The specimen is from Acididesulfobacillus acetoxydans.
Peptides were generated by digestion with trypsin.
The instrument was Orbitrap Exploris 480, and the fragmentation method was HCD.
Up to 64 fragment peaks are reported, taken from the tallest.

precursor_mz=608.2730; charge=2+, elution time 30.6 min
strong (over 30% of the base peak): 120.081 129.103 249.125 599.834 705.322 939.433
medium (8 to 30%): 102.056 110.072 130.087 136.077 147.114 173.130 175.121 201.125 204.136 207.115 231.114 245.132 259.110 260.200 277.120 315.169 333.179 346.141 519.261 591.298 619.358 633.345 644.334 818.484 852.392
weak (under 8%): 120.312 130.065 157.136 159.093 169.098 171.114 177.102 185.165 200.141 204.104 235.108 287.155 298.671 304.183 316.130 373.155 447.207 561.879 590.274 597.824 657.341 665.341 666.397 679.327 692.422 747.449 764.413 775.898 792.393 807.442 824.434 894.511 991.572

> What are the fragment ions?
mz,ion
147.114,y1 +K
204.136,y2 +G
333.179,y3 +E
519.261,y4 +W
705.322,y6 +GE
852.392,y7 +F
939.433,y8 +S
277.120,b2 +EF
129.103,y1-H2O
130.087,y1-NH3
315.169,y3-H2O
259.110,b2-H2O
346.141,b3-H2O
102.056,a1
249.125,a2
207.115,internal FS-CO
235.108,internal FS
316.130,internal EW
373.155,internal GEW
120.081,imm F
159.093,imm W

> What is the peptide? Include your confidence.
{"EFSFGEWEGK": "secure, 99%"}

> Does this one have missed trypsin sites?
No missed cleavages.

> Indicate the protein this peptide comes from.
Histidine phosphatase superfamily (DEACI_1927, A0A8S0VWV4), residues 119 to 128.

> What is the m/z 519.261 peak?
m/z 519.261, ion y4, the last 4 residues (WEGK), charge 1+.

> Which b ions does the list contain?
b2.